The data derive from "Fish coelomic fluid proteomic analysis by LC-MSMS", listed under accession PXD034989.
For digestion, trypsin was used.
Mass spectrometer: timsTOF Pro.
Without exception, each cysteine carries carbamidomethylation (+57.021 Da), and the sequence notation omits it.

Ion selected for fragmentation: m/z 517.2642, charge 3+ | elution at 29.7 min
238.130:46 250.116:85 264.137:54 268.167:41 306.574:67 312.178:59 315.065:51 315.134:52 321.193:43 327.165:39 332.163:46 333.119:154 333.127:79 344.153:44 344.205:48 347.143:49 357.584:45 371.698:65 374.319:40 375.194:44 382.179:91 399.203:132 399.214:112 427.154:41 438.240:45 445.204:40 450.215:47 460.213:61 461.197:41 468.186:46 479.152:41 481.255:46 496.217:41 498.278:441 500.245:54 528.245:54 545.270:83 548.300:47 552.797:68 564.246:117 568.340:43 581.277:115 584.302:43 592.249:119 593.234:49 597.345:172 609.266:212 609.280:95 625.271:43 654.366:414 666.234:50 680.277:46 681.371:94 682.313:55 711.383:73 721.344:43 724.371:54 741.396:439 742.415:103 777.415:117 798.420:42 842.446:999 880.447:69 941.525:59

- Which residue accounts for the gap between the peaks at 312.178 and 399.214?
  gap=87.036; residue=serine (S); residue mass=87.032

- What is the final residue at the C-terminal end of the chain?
  R = arginine.

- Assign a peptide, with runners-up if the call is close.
  LAM(ox)NYVTSGVVSHR (0.99)

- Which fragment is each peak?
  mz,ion
268.167,b3-CH4SO
312.178,y2
332.163,b3
382.179,y3-NH3
399.214,y3
481.255,y4-NH3
498.278,y4
545.270,b5-CH4SO
552.797,y10²⁺
581.277,a5
592.249,b5-NH3
597.345,y5
609.266,b5
654.366,y6
724.371,y7-NH3
741.396,y7
842.446,y8
941.525,y9

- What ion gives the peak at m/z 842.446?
  The annotation at m/z 842.446 is y8, which stands for the last 8 residues (TSGVVSHR), charge 1+.

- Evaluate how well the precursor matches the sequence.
  From the calculated m/z, 517.2646, an error of -0.7 ppm follows.

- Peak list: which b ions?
  b3 and b5.

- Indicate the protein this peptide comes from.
  Fibulin-1 (fbln1, A0A8C7VSU6, Oncorhynchus mykiss), residues 681 to 694; number of other genes with the same peptide: 12.